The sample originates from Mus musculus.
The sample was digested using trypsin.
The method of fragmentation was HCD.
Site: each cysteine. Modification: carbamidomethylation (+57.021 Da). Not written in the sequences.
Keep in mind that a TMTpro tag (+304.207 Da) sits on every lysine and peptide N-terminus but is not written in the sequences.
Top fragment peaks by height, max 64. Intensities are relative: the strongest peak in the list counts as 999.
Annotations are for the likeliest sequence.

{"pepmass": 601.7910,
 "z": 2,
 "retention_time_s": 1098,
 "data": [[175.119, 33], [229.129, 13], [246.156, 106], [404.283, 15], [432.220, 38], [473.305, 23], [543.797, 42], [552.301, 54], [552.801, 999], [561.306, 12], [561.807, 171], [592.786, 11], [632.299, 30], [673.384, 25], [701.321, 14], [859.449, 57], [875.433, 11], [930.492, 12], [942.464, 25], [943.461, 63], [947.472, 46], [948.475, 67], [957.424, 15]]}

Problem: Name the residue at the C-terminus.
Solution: Arginine (R)

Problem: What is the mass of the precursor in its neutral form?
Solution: 1201.567 Da, where the mass equals 2 times (m/z − 1.00728).

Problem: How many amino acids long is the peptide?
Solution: 8 residues.

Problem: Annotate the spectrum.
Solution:
175.12	y1
246.16	y2
432.22	y4
632.30	y6
404.28	b1
957.42	b6
229.13	y2-NH3
701.32	y7-H3PO4
473.31	b2-H3PO4
673.38	b4-H3PO4
859.45	b6-H3PO4
930.49	b7-H3PO4
552.80	precursor-H3PO4 2+
592.79	precursor-H2O 2+

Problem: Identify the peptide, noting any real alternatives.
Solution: {"VS[Phospho]AEGEAR": "very high, 99%"}